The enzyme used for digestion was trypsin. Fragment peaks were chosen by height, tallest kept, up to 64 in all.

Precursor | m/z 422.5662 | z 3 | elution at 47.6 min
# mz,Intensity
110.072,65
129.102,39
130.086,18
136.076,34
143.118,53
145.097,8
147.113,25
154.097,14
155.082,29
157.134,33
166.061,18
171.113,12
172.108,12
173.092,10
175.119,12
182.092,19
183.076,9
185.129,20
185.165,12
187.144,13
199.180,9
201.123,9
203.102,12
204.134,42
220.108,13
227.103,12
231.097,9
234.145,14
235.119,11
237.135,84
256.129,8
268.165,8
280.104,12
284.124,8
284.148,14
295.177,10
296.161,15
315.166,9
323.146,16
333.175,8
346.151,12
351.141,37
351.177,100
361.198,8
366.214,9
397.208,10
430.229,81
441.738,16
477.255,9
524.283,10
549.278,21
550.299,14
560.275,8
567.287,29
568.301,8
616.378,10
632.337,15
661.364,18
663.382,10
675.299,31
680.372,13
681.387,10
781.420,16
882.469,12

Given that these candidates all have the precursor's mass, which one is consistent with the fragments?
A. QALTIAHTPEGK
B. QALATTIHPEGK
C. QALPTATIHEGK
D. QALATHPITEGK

B
b and y ions matched in the spectrum: 5 for A, 11 for B, 4 for C and 7 for D.

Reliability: 99%
Assignments: 430.229 = y4, 110.072 = imm H, 204.134 = y2, 129.102 = y1-H2O, 567.287 = y5, 147.113 = y1, 549.278 = y5-H2O, 182.092 = b2-H2O, 130.086 = y1-NH3, 441.738 = y8^2, 781.420 = y7, 296.161 = b3-NH3, 284.148 = y5^2, 680.372 = y6, 172.108 = a2, 882.469 = y8, 295.177 = b3-H2O, 681.387 = b7-H2O, 183.076 = b2-NH3, 366.214 = b4-H2O, 477.255 = y9^2, 315.166 = y3-H2O, 333.175 = y3, 284.124 = int. PEG